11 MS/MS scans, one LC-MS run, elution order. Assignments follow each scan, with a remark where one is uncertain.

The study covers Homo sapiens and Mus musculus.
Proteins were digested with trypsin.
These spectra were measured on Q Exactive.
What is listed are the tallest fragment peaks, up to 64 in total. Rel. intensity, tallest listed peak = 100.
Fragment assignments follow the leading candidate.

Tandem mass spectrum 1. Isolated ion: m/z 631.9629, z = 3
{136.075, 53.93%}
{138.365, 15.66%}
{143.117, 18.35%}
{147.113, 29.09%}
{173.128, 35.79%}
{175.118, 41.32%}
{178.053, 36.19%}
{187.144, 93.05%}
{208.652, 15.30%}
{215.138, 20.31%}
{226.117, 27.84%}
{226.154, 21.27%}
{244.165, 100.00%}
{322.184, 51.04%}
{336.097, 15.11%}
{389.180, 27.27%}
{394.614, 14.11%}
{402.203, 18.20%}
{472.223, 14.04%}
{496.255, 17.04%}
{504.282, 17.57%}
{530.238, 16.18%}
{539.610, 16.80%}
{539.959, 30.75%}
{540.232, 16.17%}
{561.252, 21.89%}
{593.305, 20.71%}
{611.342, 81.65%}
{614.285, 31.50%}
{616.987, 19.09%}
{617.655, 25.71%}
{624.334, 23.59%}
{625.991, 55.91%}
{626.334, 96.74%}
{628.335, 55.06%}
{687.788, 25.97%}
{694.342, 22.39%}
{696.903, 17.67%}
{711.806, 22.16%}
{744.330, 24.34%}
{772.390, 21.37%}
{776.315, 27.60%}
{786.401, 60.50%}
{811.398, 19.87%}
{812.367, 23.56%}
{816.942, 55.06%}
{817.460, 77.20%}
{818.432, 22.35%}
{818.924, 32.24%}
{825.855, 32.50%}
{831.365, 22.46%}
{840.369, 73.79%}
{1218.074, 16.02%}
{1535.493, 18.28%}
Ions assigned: 147.113 -> y1 | 244.165 -> y2 | 711.806 -> y12++ | 215.138 -> b2 | 687.788 -> b12++ | 744.330 -> b13++ | 825.855 -> b14++ | 226.154 -> y2-H2O | 772.390 -> y7-NH3 | 831.365 -> y14-H2O++ | 187.144 -> a2 | 136.075 -> imm(Y)
Best candidate: TLKEAC[Carbamidomethyl]DQHGPDLYPK, carrying a sodium ion in place of a proton (+21.982 Da) at an undetermined site (moderate); or TLKEAC[Carbamidomethyl]DQHGPDIYPK plus a sodium ion in place of a proton (+21.982 Da), site not determined (very low)
Observed mass: 1892.867 Da

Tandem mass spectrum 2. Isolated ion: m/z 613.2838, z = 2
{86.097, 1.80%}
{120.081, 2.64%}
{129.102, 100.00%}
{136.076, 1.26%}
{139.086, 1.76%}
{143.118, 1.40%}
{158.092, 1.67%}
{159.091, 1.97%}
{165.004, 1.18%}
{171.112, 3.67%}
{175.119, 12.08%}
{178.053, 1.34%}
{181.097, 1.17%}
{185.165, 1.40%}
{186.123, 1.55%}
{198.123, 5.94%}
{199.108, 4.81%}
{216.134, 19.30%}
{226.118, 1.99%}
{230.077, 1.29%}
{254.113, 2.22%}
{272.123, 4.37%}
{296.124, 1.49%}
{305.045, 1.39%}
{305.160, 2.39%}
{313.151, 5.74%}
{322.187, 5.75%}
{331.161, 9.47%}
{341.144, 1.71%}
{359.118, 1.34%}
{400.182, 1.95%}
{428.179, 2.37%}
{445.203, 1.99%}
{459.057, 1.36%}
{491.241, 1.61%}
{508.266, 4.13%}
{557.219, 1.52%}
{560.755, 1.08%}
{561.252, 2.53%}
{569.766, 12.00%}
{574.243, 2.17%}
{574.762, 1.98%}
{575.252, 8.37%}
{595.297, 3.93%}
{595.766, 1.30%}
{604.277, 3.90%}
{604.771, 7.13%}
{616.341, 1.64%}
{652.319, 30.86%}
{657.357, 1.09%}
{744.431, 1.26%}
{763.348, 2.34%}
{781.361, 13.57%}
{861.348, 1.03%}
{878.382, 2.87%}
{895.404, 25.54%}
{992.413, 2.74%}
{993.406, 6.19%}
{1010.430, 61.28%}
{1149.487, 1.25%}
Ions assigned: 175.119 -> y1 | 322.187 -> y2 | 508.266 -> y3 | 595.297 -> y4 | 652.319 -> y5 | 781.361 -> y6 | 895.404 -> y7 | 1010.430 -> y8 | 569.766 -> y9++ | 216.134 -> b2 | 331.161 -> b3 | 445.203 -> b4 | 574.243 -> b5 | 158.092 -> y1-NH3 | 305.160 -> y2-NH3 | 491.241 -> y3-NH3 | 763.348 -> y6-H2O | 878.382 -> y7-NH3 | 992.413 -> y8-H2O | 993.406 -> y8-NH3 | 561.252 -> y9-NH3++ | 198.123 -> b2-H2O | 199.108 -> b2-NH3 | 313.151 -> b3-H2O | 428.179 -> b4-NH3 | 557.219 -> b5-NH3 | 604.277 -> p-H2O++ | 604.771 -> p-NH3++ | 230.077 -> int DN | 359.118 -> int DNE | 120.081 -> imm(F) | 159.091 -> imm(W)
Best candidate: SKDNEGSWFR (very high)
Elemental formula: C53H76N16O18
Theoretical neutral mass: 1224.5523 Da
Precursor mass error: +0.6 ppm
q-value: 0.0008
Protein: Protein NipSnap homolog 1 (NIPSNAP1, Q9BPW8)
Observed mass: 1224.553 Da

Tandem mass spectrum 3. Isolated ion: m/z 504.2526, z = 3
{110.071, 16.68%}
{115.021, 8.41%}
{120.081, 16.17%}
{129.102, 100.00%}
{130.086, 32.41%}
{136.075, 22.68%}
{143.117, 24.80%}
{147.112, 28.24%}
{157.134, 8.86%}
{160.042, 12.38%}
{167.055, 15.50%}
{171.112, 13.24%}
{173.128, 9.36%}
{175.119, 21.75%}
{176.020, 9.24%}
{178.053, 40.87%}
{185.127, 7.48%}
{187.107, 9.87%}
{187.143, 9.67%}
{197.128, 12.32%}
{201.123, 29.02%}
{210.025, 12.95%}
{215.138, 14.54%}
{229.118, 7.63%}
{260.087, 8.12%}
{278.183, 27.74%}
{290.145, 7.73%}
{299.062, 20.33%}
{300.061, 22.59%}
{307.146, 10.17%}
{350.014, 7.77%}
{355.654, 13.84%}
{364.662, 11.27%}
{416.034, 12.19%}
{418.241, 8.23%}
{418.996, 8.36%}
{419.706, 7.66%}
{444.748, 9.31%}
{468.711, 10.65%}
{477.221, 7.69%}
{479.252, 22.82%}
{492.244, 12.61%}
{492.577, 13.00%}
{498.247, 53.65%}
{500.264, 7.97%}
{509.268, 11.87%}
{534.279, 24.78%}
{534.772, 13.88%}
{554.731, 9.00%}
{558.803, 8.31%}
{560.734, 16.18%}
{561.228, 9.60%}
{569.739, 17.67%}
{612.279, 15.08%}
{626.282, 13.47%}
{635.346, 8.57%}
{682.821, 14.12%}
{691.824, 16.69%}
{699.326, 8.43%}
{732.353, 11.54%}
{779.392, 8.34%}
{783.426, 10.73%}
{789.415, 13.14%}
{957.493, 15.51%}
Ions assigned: 147.112 -> y1 | 187.143 -> y3++ | 307.146 -> y5++ | 364.662 -> y6++ | 699.326 -> y12++ | 185.127 -> b2 | 783.426 -> b7 | 569.739 -> b10++ | 626.282 -> b11++ | 682.821 -> b12++ | 129.102 -> y1-H2O | 130.086 -> y1-NH3 | 355.654 -> y6-H2O++ | 560.734 -> b10-H2O++ | 561.228 -> b10-NH3++ | 157.134 -> a2 | 498.247 -> p-H2O+++
Best candidate: IARELAEDDSILK and a calcium ion in place of two protons (+37.947 Da), position not fixed by the fragments (high)
Protein: ATP synthase F(0) complex subunit e, mitochondrial (ATP5ME, P56385)
Observed mass: 1509.736 Da

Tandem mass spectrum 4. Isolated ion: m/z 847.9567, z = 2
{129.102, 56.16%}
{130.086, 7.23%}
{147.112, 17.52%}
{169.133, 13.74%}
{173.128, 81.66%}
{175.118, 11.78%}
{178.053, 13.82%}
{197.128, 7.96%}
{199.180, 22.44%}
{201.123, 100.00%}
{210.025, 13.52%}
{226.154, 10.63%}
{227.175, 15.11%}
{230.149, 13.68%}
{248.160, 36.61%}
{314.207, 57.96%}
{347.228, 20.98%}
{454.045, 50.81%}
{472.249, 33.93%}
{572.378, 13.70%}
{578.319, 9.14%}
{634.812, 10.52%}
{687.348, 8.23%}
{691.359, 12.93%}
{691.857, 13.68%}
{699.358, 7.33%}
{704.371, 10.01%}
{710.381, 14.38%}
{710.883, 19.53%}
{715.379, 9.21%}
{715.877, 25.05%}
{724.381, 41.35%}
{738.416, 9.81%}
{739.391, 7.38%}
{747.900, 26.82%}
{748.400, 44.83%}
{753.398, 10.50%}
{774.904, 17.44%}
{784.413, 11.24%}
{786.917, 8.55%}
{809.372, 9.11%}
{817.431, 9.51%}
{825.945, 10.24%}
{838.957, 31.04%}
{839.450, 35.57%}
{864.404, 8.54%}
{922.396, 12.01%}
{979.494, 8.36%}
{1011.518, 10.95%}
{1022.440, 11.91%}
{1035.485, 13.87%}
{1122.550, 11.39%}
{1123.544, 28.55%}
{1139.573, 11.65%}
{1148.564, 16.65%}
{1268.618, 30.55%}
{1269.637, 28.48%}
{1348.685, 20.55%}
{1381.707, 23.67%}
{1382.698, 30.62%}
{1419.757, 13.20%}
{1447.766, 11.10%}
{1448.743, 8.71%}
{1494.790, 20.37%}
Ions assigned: 147.112 -> y1 | 248.160 -> y2 | 347.228 -> y3 | 572.378 -> y5 | 1268.618 -> y11 | 634.812 -> y11++ | 1381.707 -> y12 | 691.359 -> y12++ | 1494.790 -> y13 | 747.900 -> y13++ | 201.123 -> b2 | 314.207 -> b3 | 578.319 -> b5 | 979.494 -> b8 | 1123.544 -> b10 | 1348.685 -> b12 | 1447.766 -> b13 | 724.381 -> b13++ | 774.904 -> b14++ | 129.102 -> y1-H2O | 130.086 -> y1-NH3 | 230.149 -> y2-H2O | 739.391 -> y13-NH3++ | 715.379 -> b13-H2O++ | 715.877 -> b13-NH3++ | 173.128 -> a2 | 1419.757 -> a13 | 838.957 -> p-H2O++ | 839.450 -> p-NH3++ | 199.180 -> int II-CO | 226.154 -> int PK | 227.175 -> int II | 691.857 -> y12++ 13C | 748.400 -> y13++ 13C
Best candidate: TVIIEQSWGSPKVTK with a sodium ion in place of a proton (+21.982 Da); the site is not settled (high)
Observed mass: 1693.899 Da

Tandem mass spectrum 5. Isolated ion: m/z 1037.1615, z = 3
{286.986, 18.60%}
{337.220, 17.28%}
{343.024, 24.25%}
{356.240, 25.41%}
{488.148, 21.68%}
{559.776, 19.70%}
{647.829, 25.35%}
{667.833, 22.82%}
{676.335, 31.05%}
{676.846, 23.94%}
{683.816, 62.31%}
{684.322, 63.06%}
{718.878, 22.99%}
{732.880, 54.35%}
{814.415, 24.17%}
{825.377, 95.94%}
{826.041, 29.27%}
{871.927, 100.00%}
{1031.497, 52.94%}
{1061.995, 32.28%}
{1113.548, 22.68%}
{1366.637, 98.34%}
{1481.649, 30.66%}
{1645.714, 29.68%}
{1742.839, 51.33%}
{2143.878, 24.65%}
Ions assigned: 1366.637 -> y12 | 683.816 -> y12++ | 1481.649 -> y13 | 356.240 -> b3 | 647.829 -> b12++ | 676.335 -> b13++ | 732.880 -> b14++ | 814.415 -> b15++ | 1742.839 -> b16 | 871.927 -> b16++ | 667.833 -> b13-NH3++ | 684.322 -> y12++ 13C
Best candidate: RAKPEGALQNNDGLYDPDC[Carbamidomethyl]DESGLFKAK via the M+1 peak (low)
Observed mass: 3108.463 Da (M+1 peak)

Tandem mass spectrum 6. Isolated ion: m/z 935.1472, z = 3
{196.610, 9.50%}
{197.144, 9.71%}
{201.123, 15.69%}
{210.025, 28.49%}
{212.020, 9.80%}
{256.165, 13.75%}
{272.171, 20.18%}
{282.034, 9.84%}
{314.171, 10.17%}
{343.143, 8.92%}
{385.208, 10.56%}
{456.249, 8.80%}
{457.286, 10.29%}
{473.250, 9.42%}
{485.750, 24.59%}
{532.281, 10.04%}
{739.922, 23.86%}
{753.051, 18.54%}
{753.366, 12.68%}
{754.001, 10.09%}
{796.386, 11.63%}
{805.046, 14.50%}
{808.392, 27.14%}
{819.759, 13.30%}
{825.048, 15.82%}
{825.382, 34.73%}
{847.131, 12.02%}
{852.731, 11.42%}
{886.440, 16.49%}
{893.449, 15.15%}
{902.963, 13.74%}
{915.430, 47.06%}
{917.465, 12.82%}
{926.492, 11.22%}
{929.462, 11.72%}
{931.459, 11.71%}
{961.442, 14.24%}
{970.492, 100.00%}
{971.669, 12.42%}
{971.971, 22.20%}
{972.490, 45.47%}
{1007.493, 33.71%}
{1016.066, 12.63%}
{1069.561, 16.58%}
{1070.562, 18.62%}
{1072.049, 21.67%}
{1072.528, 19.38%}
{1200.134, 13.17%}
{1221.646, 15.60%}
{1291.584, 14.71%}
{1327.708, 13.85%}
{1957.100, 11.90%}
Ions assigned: 272.171 -> y2 | 970.492 -> y8 | 485.750 -> y8++ | 1069.561 -> y9 | 931.459 -> b9 | 1291.584 -> b13 | 343.143 -> b4-H2O | 808.392 -> b17-H2O++ | 1070.562 -> y9 13C
Best candidate: MGATPTPFKSTGDIAGTVVPETNKEPR via the M+2 peak (low)
Observed mass: 2802.420 Da (M+2 peak)

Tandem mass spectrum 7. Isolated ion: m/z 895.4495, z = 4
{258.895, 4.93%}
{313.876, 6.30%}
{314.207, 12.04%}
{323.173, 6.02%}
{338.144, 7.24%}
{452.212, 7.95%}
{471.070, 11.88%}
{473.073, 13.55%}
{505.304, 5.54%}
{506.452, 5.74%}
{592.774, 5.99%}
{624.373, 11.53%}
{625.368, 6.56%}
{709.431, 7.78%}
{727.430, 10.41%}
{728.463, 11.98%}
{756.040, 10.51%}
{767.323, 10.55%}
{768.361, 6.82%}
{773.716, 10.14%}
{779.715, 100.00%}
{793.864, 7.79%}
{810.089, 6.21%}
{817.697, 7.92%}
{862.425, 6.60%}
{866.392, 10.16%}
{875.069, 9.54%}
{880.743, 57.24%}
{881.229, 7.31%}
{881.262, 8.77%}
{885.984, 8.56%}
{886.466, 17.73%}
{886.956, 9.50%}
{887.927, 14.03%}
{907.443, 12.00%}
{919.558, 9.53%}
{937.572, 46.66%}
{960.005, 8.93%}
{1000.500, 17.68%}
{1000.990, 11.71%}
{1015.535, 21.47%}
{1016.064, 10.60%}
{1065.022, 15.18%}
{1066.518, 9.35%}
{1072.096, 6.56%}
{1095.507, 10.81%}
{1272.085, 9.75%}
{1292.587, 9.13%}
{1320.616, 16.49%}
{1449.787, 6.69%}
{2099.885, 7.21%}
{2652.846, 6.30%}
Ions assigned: 728.463 -> y7 | 887.927 -> y17++ | 1272.085 -> y24++ | 1320.616 -> y25++ | 880.743 -> y25+++ | 314.207 -> b3 | 727.430 -> b7 | 937.572 -> b9 | 709.431 -> b7-H2O | 919.558 -> b9-H2O | 323.173 -> int PPQ | 452.212 -> int PPQE
Best candidate: SILKPSTPIPPQEGEEVGESSEEQDNAPKSVLGK via the M+2 peak (low)
Observed mass: 3577.769 Da (M+2 peak)

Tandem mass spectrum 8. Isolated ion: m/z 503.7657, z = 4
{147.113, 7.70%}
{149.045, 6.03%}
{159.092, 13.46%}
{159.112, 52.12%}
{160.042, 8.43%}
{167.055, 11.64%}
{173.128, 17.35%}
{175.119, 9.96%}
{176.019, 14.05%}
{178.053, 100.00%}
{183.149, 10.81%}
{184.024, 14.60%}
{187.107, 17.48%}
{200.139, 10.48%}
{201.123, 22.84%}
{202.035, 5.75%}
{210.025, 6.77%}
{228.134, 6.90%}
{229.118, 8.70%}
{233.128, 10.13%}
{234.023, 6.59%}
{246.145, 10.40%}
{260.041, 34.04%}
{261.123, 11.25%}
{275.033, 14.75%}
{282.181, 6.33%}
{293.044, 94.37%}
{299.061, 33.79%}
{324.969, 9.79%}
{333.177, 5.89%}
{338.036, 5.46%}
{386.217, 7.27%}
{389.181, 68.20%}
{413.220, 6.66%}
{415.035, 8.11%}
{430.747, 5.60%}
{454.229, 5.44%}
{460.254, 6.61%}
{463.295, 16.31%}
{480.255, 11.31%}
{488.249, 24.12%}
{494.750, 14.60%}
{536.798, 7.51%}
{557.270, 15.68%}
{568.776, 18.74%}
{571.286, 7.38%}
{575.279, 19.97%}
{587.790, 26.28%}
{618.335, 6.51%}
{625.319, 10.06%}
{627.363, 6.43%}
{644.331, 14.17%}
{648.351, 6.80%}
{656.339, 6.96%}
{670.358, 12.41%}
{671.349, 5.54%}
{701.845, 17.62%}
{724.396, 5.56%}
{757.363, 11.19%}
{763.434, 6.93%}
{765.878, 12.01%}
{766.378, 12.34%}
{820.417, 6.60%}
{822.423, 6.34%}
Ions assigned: 175.119 -> y1 | 413.220 -> y6++ | 494.750 -> y7++ | 587.790 -> y8++ | 644.331 -> y9++ | 701.845 -> y10++ | 765.878 -> y11++ | 822.423 -> y12++ | 200.139 -> b2 | 724.396 -> b7 | 670.358 -> y5-H2O | 671.349 -> y5-NH3 | 757.363 -> y11-NH3++ | 282.181 -> int API | 454.229 -> int PIQD | 159.092 -> imm(W) | 766.378 -> y11++ 13C
Best candidate: AKAPIQDIWYHEDRIR via the M+1 peak (high)
Elemental formula: C91H139N27O25
Theoretical neutral mass: 2010.0435 Da
Protein: Small ribosomal subunit protein mS23 (MRPS23, Q9Y3D9)
Observed mass: 2011.034 Da (M+1 peak)

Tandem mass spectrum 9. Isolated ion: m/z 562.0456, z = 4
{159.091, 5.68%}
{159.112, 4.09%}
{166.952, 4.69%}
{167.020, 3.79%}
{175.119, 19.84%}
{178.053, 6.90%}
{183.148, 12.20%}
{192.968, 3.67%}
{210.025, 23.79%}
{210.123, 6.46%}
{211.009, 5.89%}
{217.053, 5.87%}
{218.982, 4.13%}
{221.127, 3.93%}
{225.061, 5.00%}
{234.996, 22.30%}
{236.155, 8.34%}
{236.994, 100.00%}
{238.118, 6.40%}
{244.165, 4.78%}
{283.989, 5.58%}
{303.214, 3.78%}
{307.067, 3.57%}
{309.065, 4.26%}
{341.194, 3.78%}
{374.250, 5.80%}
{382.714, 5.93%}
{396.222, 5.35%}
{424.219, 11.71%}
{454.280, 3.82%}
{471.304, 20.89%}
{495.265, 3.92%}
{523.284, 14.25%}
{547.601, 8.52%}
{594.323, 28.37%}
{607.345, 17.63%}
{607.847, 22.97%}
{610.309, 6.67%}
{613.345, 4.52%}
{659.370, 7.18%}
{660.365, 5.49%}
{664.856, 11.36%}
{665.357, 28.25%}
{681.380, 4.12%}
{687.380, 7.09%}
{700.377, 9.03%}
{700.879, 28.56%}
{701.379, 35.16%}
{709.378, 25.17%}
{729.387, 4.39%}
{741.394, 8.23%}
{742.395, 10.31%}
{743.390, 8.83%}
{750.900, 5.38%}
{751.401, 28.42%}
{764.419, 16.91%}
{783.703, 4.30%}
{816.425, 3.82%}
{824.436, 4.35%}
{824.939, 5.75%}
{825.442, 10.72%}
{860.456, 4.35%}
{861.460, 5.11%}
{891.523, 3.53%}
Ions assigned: 175.119 -> y1 | 303.214 -> y2 | 374.250 -> y3 | 471.304 -> y4 | 236.155 -> y4++ | 454.280 -> y4-NH3
Best candidate: QLFSDEKNGQAAQAPSTPAKR via the M+1 peak (low); or SGYLSSERLIPQRVMDQHK via the M+1 peak (very low); or QLFSDEKN[Deamidated]GQAAQAPSTPAKR (very low)
Observed mass: 2244.153 Da (M+1 peak)

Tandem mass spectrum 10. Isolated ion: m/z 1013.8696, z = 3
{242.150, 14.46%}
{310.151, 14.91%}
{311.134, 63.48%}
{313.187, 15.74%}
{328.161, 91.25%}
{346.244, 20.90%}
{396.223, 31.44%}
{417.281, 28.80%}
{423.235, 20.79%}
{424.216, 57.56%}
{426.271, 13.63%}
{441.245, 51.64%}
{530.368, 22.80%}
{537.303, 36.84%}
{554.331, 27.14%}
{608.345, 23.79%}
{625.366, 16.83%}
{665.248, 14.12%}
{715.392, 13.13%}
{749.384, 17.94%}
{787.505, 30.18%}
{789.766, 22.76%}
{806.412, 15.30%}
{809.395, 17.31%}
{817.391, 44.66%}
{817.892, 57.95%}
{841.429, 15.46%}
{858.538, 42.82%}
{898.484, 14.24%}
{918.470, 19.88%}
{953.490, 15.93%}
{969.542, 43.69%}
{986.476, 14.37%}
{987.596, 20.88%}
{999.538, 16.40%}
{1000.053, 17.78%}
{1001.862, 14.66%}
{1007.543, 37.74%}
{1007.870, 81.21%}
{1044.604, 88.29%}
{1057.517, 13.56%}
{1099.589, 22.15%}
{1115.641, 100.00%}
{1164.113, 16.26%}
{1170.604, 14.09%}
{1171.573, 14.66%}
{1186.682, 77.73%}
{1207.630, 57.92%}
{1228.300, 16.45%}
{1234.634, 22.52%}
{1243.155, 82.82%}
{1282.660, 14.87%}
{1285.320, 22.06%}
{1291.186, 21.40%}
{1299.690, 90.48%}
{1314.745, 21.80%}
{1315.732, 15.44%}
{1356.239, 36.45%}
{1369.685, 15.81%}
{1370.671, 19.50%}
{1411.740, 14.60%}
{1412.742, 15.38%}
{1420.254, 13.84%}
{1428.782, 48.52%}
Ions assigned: 346.244 -> y3 | 417.281 -> y4 | 530.368 -> y5 | 787.505 -> y8 | 858.538 -> y9 | 987.596 -> y10 | 1044.604 -> y11 | 1115.641 -> y12 | 1186.682 -> y13 | 1314.745 -> y14 | 1428.782 -> y15 | 999.538 -> y20++ | 1099.589 -> y22++ | 1164.113 -> y23++ | 1207.630 -> y24++ | 1243.155 -> y25++ | 1299.690 -> y26++ | 1356.239 -> y27++ | 1420.254 -> y28++ | 328.161 -> b3 | 441.245 -> b4 | 554.331 -> b5 | 625.366 -> b6 | 841.429 -> b8 | 1369.685 -> b13 | 749.384 -> b14++ | 1411.740 -> y15-NH3 | 1234.634 -> y25-NH3++ | 1291.186 -> y26-NH3++ | 310.151 -> b3-H2O | 311.134 -> b3-NH3 | 423.235 -> b4-H2O | 424.216 -> b4-NH3 | 537.303 -> b5-NH3 | 608.345 -> b6-NH3 | 918.470 -> b17-NH3++ | 953.490 -> b18-H2O++ | 1007.543 -> p-H2O+++ | 1007.870 -> p-NH3+++ | 242.150 -> int QI | 313.187 -> int AQI | 426.271 -> int AQIL | 1412.742 -> y15-NH3 13C
Best candidate: QAQILASEAEKAEQINQAAGEASAVLAKAK via the M+1 peak (high)
Elemental formula: C129H220N38O46
Theoretical neutral mass: 3037.6044 Da
Observed mass: 3038.587 Da (M+1 peak)

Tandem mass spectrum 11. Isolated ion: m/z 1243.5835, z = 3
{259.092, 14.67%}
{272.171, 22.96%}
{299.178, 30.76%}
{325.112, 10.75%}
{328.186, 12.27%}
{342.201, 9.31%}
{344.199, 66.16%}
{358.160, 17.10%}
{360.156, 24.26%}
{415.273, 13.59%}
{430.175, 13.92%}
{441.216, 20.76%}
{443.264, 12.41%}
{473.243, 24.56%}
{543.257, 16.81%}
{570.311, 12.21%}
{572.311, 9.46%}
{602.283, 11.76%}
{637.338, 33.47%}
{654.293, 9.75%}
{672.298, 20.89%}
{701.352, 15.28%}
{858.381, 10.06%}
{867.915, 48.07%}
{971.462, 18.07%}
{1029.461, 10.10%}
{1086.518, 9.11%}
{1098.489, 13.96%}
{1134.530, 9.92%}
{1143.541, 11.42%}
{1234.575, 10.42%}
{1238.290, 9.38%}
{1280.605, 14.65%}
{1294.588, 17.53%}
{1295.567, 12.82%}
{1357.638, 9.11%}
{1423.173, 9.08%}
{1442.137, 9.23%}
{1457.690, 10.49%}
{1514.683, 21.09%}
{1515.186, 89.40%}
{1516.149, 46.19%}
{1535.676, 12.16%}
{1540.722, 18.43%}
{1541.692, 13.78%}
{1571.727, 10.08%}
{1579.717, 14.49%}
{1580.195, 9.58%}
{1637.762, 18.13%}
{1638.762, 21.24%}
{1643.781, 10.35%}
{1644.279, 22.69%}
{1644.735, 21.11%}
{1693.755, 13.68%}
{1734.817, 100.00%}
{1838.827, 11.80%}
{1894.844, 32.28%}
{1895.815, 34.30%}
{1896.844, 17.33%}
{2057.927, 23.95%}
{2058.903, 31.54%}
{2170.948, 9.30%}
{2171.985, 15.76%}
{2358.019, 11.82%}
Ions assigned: 441.216 -> y3 | 637.338 -> y5 | 1143.541 -> y9 | 1280.605 -> y10 | 1540.722 -> y12 | 1637.762 -> y13 | 1734.817 -> y14 | 867.915 -> y14++ | 1894.844 -> y16 | 2057.927 -> y17 | 1029.461 -> y17++ | 1514.683 -> y25++ | 344.199 -> b3 | 443.264 -> b4 | 572.311 -> b5 | 701.352 -> b6 | 1644.735 -> b28++ | 1234.575 -> y20-H2O++ | 1541.692 -> b13-NH3 | 2171.985 -> b19-NH3 | 415.273 -> a4 | 259.092 -> int EE | 358.160 -> int VEE | 360.156 -> int MVE | 430.175 -> int PSMN | 473.243 -> int LMVE | 543.257 -> int NLEW | 672.298 -> int PSMNLE | 1638.762 -> y13 13C
Best candidate: VLMVEEPSMNLEWLYGCPPPYHTFEEPVYMK (high)
Elemental formula: C173H250N36O48S4
Theoretical neutral mass: 3727.7111 Da
Precursor mass error: +4.7 ppm
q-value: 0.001
Protein: Cytochrome c oxidase subunit 1 (MT-CO1, P00395)
Observed mass: 3727.729 Da